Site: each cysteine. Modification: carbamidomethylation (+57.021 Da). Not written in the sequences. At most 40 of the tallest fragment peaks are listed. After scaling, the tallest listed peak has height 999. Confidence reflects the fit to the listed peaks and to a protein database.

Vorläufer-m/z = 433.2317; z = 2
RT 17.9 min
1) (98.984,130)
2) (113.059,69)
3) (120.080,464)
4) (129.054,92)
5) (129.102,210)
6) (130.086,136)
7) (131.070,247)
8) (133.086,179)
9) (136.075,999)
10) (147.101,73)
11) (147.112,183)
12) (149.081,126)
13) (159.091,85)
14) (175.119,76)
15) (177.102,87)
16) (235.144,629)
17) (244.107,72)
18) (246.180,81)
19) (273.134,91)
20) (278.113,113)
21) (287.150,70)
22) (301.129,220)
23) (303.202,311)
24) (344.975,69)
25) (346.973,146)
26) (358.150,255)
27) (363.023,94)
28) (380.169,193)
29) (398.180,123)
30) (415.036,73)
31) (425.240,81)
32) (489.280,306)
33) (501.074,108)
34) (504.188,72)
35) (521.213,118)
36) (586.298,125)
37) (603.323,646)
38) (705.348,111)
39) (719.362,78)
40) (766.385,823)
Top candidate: VYNWGVK
P(correct): 99%
PTMs: none | Formula: C42H60N10O10 | Intensity explained: 66% | Cleavages seen: 6 of 6 | Organism: Drosophila melanogaster | Residues the ladder does not order: none
Fragment matches: 129.102 y1-H2O, 130.086 y1-NH3, 136.075 immonium Y, 147.112 y1, 159.091 immonium W, 235.144 a2, 244.107 int WG, 246.180 y2, 273.134 int NW-CO, 278.113 int YN, 301.129 int NW, 303.202 y3, 358.150 int NWG, 489.280 y4, 521.213 int YNWG, 586.298 y5-NH3, 603.323 y5, 766.385 y6

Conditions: In terms of species, the sample is from Drosophila melanogaster. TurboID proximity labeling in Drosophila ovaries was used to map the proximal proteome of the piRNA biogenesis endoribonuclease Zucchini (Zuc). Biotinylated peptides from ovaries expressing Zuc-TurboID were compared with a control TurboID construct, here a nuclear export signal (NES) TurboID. Experimental condition: material: ovary; extract: streptavidin-enriched biotinylated peptides. Proteolytic enzyme: trypsin. Setup: Orbitrap Eclipse, HCD.